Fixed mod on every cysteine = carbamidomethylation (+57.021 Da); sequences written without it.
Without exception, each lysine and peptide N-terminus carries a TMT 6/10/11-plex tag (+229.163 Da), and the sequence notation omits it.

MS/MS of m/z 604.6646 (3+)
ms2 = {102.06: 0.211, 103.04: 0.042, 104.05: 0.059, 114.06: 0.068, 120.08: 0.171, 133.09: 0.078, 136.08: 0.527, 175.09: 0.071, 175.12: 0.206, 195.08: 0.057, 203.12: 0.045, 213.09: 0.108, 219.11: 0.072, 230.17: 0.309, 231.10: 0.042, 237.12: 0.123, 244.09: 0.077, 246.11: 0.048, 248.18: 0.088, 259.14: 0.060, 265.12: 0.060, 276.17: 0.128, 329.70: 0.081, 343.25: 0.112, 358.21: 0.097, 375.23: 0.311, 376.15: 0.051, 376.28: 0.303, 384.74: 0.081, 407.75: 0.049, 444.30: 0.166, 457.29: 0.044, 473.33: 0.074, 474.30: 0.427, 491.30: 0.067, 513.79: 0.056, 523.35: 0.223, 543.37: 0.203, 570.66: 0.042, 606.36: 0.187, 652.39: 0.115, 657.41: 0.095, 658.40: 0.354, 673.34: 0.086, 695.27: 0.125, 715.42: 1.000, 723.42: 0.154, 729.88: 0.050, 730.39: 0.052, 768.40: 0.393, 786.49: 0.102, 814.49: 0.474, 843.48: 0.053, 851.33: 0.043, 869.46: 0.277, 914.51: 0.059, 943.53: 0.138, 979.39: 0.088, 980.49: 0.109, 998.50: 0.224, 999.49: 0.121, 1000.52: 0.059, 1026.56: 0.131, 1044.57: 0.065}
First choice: LTVDGVETYMVVTR
Confidence: 99%
Other candidates: none in contention
Modified residues: only the fixed ones | Formula: C77[13C]4H135N18[15N]O25S | Calculated monoisotopic mass: 1810.9702 Da | Error: +1.0 ppm | Explained intensity: 66% | Bonds covered: 12 of 13 | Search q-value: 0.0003 | Source protein: Phosphatidylinositol 5-phosphate 4-kinase type-2 beta (Pip4k2b, Q80XI4) | Residues: 189-202 | Residues the ladder does not order: Y9-M10
Fragment matches: 175.12 -> y(1)+; 276.17 -> y(2)+; 375.23 -> y(3)+; 474.30 -> y(4)+; 768.40 -> y(6)+; 869.46 -> y(7)+; 998.50 -> y(8)+; 343.25 -> b(1)+; 444.30 -> b(2)+; 543.37 -> b(3)+; 658.40 -> b(4)+; 715.42 -> b(5)+; 814.49 -> b(6)+; 943.53 -> b(7)+; 1044.57 -> b(8)+; 259.14 -> y(2)-NH3+; 358.21 -> y(3)-NH3+; 980.49 -> y(8)-H2O+; 1026.56 -> b(8)-H2O+; 213.09 -> internal ET-H2O; 231.10 -> internal ET; 237.12 -> internal TY-CO; 265.12 -> internal TY; 102.06 -> immonium E; 104.05 -> immonium M; 136.08 -> immonium Y; 230.17 -> tag ion

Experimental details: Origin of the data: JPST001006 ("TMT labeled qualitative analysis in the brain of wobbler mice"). Source organism: Mus musculus. Brain proteins digested, TMT-labelled, pooled, high-pH reversed-phase fractionated; LC-MS/MS on Q Exactive. The sample: material: brain; tmt mix: wobbler and wild type; fraction: 12. Peptides were generated by digestion with trypsin. Spectra from Q Exactive.